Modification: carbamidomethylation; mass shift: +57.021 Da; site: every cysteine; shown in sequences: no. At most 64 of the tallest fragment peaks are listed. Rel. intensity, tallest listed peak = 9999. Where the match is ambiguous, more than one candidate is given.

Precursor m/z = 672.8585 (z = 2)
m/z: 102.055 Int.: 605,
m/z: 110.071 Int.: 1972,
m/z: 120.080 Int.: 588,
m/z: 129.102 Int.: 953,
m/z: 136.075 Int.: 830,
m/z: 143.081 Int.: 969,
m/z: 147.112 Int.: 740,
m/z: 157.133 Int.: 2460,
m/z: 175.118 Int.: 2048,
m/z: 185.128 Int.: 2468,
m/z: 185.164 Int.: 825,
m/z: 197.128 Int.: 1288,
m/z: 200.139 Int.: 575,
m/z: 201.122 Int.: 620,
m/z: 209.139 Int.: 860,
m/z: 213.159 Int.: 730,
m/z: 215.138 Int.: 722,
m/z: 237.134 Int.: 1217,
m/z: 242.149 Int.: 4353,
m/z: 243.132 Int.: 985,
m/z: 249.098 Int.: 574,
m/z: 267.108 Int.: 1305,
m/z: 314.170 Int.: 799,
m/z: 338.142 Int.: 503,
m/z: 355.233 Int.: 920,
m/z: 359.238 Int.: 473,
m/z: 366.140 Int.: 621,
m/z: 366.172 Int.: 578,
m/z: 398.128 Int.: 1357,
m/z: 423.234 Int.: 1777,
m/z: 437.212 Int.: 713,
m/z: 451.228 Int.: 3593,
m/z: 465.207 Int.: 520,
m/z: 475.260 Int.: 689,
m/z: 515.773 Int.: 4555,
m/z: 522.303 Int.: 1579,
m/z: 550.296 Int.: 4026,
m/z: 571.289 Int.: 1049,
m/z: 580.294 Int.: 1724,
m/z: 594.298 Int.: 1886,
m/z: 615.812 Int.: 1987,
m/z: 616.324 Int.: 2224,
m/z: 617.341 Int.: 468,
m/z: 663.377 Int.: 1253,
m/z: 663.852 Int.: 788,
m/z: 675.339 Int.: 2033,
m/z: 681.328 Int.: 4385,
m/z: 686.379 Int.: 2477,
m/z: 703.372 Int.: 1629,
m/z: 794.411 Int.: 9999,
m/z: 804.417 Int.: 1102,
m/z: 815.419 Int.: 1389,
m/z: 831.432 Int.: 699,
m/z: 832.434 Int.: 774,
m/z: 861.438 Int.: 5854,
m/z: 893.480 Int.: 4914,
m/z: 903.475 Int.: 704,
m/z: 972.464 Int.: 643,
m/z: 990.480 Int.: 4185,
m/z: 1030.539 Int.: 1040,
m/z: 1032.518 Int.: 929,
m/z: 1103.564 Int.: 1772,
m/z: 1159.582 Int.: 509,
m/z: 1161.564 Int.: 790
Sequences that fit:
1) AAVLEGTSGAELAR [firm, 99%]
Molecular formula: C56H97N17O21
Theoretical neutral mass: 1343.7045 Da
Error: -1.5 ppm
Explained intensity: 24%
What each peak is: 861.438: y9, 242.149: b3, 990.480: y10, 175.118: y1, 1103.564: y11, 703.372: y7, 804.417: y8, 143.081: b2, 355.233: b4, 314.170: internal AEL, 663.852: p-H2O²⁺, 972.464: y10-H2O, 102.055: immonium E, 359.238: y3

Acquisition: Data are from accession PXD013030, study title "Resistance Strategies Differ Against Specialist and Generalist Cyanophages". Sample details: organism: Synechococcus; treatment: cyanophage infection. The proteins underwent trypsin digestion. The fragmentation method was HCD, and the measurements were made on Q Exactive.